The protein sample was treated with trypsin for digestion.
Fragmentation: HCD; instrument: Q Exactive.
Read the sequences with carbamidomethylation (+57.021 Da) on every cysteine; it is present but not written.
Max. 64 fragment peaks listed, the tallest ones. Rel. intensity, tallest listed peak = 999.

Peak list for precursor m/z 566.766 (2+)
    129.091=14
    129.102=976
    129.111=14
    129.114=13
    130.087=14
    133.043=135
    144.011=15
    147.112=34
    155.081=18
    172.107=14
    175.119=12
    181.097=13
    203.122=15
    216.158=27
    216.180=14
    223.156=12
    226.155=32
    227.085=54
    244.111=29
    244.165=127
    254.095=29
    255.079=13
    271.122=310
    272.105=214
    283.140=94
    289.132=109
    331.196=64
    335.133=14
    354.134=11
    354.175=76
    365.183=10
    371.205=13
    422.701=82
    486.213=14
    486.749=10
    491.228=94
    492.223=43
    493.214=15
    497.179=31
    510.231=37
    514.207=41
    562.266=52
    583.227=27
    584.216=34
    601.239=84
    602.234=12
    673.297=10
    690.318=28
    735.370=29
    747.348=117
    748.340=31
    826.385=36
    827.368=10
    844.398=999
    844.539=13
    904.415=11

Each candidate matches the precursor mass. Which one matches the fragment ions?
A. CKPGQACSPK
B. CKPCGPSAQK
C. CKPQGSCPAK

Option A. Matches (b and y ions) = 11 for A, 6 for B and 7 for C.

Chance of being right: 0.99
Assignments: 844.398 -> y8, 129.102 -> y1-H2O, 271.122 -> b2-H2O, 272.105 -> b2-NH3, 133.043 -> a1, 244.165 -> y2, 747.348 -> y7, 289.132 -> b2, 283.140 -> internal-PGQ, 491.228 -> y4, 601.239 -> internal-PGQACS, 422.701 -> y8 2+, 354.175 -> internal-PGQA, 331.196 -> y3, 562.266 -> y5, 514.207 -> internal-PGQAC, 826.385 -> y8-H2O, 147.112 -> y1, 226.155 -> y2-H2O, 690.318 -> y6, 155.081 -> internal-PG, 130.087 -> y1-NH3, 673.297 -> y6-NH3, 827.368 -> y8-NH3, 486.749 -> y9 2+